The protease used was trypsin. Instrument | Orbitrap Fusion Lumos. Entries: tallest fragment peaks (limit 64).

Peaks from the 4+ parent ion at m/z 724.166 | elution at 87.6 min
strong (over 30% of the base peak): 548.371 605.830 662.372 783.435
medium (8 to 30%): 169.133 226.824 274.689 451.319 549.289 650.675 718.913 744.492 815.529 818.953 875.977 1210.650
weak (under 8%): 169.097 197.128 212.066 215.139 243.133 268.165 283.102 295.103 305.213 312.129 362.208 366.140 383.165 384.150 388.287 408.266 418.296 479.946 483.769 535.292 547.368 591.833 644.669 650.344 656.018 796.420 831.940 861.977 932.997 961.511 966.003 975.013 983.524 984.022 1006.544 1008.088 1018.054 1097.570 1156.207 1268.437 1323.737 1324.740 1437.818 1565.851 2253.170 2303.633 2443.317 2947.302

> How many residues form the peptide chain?
21 residues long.

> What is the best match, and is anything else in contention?
[TMTpro]-RFDTAAMLILEANNTIAPVPK[TMTpro] (prob. 99%)

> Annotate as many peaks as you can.
451.32 [y(1)], 548.37 [y(2)], 274.69 [y(2)++], 744.49 [y(4)], 815.53 [y(5)], 408.27 [y(5)++], 362.21 [b(3)++], 483.77 [b(6)++], 1097.57 [b(7)], 549.29 [b(7)++], 1210.65 [b(8)], 605.83 [b(8)++], 1323.74 [b(9)], 662.37 [b(9)++], 718.91 [b(10)++], 1565.85 [b(11)], 783.44 [b(11)++], 818.95 [b(12)++], 875.98 [b(13)++], 933.00 [b(14)++], 983.52 [b(15)++], 2443.32 [b(20)], 975.01 [b(15)-NH3++], 169.10 [internal AP], 169.13 [internal PV-CO], 197.13 [internal PV], 215.14 [internal TI], 243.13 [internal LE], 268.17 [internal APV], 305.21 [whole tag], 984.02 [b(15)++ 13C], 1324.74 [b(9) 13C]

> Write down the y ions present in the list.
y1, y2, y4 and y5.